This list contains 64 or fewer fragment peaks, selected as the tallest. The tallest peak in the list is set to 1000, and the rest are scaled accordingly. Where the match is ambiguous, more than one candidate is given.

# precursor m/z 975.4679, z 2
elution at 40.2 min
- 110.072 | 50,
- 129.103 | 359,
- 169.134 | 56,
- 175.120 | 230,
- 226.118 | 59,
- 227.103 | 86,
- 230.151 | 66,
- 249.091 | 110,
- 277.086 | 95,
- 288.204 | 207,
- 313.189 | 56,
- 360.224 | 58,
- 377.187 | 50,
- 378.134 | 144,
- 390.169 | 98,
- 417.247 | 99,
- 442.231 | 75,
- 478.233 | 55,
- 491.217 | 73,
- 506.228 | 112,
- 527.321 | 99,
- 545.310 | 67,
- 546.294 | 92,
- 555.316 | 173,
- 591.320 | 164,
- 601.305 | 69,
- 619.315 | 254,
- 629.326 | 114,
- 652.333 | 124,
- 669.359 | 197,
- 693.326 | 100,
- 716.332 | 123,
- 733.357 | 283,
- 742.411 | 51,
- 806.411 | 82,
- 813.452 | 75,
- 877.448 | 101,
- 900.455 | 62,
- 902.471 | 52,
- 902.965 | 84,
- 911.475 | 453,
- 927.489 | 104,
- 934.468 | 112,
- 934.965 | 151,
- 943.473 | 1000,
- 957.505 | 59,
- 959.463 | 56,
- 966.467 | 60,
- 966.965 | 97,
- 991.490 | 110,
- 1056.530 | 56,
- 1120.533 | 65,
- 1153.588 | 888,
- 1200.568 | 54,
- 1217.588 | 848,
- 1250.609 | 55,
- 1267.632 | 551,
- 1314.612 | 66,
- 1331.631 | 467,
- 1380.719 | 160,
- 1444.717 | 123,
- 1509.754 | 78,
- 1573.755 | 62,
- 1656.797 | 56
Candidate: KTM[+15.9949]EINPENAIM[+15.9949]EELR
How sure: confident
Modified residues: oxidation on M3 and oxidation on M12
Chemical formula: C80H136N22O30S2
Monoisotopic mass: 1948.9234 Da
Error: -1.1 ppm
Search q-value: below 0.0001
Observed mass: 1948.921 Da
Order taken from the database: K1-T2
Peak identities: [(175.120, "y1"), (288.204, "y2"), (417.247, "y3"), (546.294, "y4"), (693.326, "y5"), (806.411, "y6"), (877.448, "y7"), (991.490, "y8"), (1120.533, "y9"), (1217.588, "y10"), (1331.631, "y11"), (1444.717, "y12"), (1573.755, "y13"), (230.151, "b2"), (377.187, "b3"), (506.228, "b4"), (619.315, "b5"), (733.357, "b6"), (629.326, "y5-CH4SO"), (742.411, "y6-CH4SO"), (813.452, "y7-CH4SO"), (927.489, "y8-CH4SO"), (1056.530, "y9-CH4SO"), (1153.588, "y10-CH4SO"), (1200.568, "y10-NH3"), (1267.632, "y11-CH4SO"), (1314.612, "y11-NH3"), (1380.719, "y12-CH4SO"), (1509.754, "y13-CH4SO"), (1656.797, "y14-CH4SO"), (313.189, "b3-CH4SO"), (442.231, "b4-CH4SO"), (555.316, "b5-CH4SO"), (601.305, "b5-H2O"), (669.359, "b6-CH4SO"), (716.332, "b6-NH3"), (478.233, "a4"), (591.320, "a5"), (943.473, "precursor-CH4SO++"), (966.467, "precursor-H2O++"), (966.965, "precursor-NH3++"), (378.134, "internal TM[+15.9949]E"), (390.169, "internal M[+15.9949]EI"), (491.217, "internal TM[+15.9949]EI")]

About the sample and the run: Peptides were generated by digestion with trypsin. Ions fragmented via HCD.